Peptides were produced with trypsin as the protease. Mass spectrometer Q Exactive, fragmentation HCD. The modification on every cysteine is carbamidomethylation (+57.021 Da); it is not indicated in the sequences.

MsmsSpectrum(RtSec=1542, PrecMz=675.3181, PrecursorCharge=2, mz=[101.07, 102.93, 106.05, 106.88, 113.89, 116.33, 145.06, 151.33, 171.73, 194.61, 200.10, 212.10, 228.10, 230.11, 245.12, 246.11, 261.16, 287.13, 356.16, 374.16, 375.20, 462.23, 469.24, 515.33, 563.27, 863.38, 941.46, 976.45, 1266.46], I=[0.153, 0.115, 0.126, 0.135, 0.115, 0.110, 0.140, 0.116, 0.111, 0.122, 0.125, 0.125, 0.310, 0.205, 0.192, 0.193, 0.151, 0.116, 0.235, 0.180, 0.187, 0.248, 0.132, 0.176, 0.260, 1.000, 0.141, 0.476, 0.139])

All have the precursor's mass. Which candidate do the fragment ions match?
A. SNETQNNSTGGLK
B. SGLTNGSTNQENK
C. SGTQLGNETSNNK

Final answer: C, SGTQLGNETSNNK. b and y ions matched in the spectrum: 0 for A, 2 for B and 9 for C.

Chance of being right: 99%
Assigned peaks:
y8+: 863.38
y9+: 976.45
b3-H2O+: 228.10
y5+: 563.27
y4+: 462.23
b4-H2O+: 356.16
internal TQ: 230.11
b3+: 246.11
y3+: 375.20
b4+: 374.16
imm(Q): 101.07
y2+: 261.16
b2+: 145.06
b5-H2O+: 469.24
internal TQ-H2O: 212.10